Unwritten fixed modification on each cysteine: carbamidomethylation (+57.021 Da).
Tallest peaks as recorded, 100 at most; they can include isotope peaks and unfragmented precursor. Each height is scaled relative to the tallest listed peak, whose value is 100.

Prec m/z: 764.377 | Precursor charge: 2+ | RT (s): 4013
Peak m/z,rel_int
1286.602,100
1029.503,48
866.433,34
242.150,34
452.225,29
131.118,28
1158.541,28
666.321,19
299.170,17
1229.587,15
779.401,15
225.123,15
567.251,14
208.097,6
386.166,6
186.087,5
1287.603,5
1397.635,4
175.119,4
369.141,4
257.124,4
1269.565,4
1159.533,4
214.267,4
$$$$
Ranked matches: {"IQGAEYSLVDYNR": "99%"}
Mods: none
Chemical formula: C67H102N18O23
Cleavages seen: 10 of 12
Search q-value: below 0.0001
Observed mass: 1526.739 Da
Order not fixed by the main ion series: I1-Q2, Y11-N12
Ions assigned: 175.119 is y1+, 186.087 is int(QG), 225.123 is b2-NH3+, 242.150 is b2+, 257.124 is int(QGA), 299.170 is b3+, 386.166 is int(QGAE), 452.225 is y3+, 567.251 is y4+, 666.321 is y5+, 779.401 is y6+, 866.433 is y7+, 1029.503 is y8+, 1158.541 is y9+, 1229.587 is y10+, 1269.565 is y11-NH3+, 1286.602 is y11+, 1287.603 is y11+ isotope, 1397.635 is y12-NH3+

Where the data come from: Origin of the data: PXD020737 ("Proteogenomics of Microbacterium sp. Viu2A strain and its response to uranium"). Species: Microbacterium sp. Proteolysis: trypsin. Analysis was carried out on Q Exactive HF.